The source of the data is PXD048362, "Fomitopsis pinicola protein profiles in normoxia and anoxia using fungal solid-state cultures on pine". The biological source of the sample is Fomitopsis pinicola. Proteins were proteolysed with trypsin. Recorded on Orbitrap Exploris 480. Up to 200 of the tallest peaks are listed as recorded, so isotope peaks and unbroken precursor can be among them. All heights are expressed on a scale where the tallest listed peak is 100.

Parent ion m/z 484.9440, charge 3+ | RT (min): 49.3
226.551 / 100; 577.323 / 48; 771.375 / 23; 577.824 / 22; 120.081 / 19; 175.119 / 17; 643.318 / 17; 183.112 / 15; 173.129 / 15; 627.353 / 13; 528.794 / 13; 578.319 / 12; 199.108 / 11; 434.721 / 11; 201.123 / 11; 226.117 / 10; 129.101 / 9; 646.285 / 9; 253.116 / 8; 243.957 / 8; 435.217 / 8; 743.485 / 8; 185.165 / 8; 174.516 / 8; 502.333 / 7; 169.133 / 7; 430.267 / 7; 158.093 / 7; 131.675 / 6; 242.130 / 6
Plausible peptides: {"VTVPTILEGDRPR": "probable"}
Mods: none
Elemental formula: C63H109N19O20
Calculated mass: 1451.8096 Da
Backbone bonds with an ion: 4 of 12
From protein: trans-L-3-hydroxyproline dehydratase (FOMPIDRAFT_1163564, S8E3X0)
Position in protein: 156-168
Observed mass: 1451.810 Da
Order taken from the database: V1-T2, T5-P12
Explained peaks:
y1-NH3 158.093
a2 173.129
y1 175.119
b2-H2O 183.112
b2 201.123
y9^2 528.794
y10^2 577.323
y10^2 13C 577.824